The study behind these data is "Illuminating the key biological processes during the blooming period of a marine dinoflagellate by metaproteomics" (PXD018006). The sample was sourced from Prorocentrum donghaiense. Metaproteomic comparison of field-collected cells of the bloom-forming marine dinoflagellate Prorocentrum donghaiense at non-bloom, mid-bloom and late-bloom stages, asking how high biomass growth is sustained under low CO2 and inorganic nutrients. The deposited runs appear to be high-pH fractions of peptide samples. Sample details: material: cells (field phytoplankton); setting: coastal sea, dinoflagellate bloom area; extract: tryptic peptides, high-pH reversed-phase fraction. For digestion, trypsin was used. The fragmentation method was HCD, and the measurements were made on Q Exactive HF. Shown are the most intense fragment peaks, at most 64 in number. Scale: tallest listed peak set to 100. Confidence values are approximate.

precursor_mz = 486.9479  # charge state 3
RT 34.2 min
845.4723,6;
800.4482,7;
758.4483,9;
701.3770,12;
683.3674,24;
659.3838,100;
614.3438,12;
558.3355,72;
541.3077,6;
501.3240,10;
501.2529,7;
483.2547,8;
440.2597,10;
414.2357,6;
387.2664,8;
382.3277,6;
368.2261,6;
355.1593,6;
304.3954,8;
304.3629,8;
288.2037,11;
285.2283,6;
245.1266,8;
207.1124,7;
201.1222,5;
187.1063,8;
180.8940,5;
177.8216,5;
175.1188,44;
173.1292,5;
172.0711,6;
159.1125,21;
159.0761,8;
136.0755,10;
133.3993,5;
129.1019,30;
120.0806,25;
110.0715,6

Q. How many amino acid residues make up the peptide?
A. 14 amino acid residues.

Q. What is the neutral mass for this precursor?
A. 1457.822 Da, from (m/z − 1.00728) × 3.

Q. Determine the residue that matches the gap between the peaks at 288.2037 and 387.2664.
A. The separation is 99.0627, consistent with valine (V) at residue mass 99.0684.

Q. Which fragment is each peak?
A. 659.3838 y6, 558.3355 y5, 175.1188 y1, 683.3674 b7-H2O, 159.1125 int(SV-CO), 701.3770 b7, 614.3438 b6, 288.2037 y2, 501.3240 y4, 758.4483 y7, 483.2547 b5-H2O, 387.2664 y3, 159.0761 int(TG), 187.1063 int(SV), 800.4482 b8, 414.2357 b4, 845.4723 y8, 172.0711 int(GN), 541.3077 y5-NH3, 173.1292 int(SI-CO), 201.1222 int(SI)

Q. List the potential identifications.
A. KGLDSISVTGNVLR, 0.99

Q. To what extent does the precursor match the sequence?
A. +1.1 ppm, based on a calculated m/z of 486.9473.

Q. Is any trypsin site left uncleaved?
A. The chain stayed uncut after K1, which makes 1.